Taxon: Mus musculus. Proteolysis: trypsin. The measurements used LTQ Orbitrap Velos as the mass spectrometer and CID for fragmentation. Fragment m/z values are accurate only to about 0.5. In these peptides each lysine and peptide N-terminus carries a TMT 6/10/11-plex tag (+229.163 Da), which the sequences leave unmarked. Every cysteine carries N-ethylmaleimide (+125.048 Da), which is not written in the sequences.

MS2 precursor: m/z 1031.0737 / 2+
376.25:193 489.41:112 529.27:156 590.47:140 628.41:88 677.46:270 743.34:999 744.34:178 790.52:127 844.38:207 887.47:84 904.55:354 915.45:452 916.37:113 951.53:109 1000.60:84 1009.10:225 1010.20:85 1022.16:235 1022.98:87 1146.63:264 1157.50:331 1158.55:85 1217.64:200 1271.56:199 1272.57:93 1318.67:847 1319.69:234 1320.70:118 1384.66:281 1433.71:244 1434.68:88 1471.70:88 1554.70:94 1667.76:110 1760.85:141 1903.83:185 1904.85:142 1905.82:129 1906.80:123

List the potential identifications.
ACVDTALENLSTLK, probability 0.99

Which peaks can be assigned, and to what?
376.25 → y1
489.41 → y2
529.27 → b2
590.47 → y3
628.41 → b3
677.46 → y4
743.34 → b4
744.34 → b4 M+1
790.52 → y5
844.38 → b5
887.47 → a6 or y6-NH3
904.55 → y6
915.45 → b6
916.37 → b6 M+1
1022.16 → p-H2O^2
1146.63 → y8
1157.50 → b8
1158.55 → b8 M+1
1217.64 → y9
1271.56 → b9
1272.57 → b9 M+1
1318.67 → y10
1319.69 → y10 M+1
1384.66 → b10
1433.71 → y11
1434.68 → y11 M+1
1471.70 → b11
1554.70 → b12-H2O
1667.76 → b13-H2O
1760.85 → y13

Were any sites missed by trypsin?
Count: 0.